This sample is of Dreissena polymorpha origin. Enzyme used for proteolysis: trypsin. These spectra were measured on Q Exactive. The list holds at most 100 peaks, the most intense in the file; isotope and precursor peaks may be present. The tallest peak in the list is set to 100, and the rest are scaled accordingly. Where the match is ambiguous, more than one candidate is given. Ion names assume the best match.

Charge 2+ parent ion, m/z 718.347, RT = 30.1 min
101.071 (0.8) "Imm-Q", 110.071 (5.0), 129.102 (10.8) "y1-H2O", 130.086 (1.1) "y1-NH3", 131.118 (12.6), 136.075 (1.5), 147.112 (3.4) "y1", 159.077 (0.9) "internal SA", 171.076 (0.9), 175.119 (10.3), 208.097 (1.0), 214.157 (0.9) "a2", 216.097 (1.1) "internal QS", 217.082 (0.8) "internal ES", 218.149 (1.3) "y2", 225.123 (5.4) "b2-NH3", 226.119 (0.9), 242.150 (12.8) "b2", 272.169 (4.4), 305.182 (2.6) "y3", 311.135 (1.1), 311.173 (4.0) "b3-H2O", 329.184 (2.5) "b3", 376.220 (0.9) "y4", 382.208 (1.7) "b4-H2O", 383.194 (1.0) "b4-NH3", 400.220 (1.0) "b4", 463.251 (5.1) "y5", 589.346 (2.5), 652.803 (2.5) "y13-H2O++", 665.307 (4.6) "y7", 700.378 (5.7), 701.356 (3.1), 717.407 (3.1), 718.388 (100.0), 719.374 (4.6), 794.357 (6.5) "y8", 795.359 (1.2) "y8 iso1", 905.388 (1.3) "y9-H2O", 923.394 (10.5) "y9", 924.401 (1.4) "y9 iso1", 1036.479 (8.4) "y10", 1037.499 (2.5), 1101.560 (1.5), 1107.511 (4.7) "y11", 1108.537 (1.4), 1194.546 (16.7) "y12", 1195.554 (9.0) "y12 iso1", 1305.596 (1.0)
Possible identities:
1) LQSALEESDSASAK | 0.99
Modified residues: none; Intensity explained: 43%; Cleavages seen: 11 of 13; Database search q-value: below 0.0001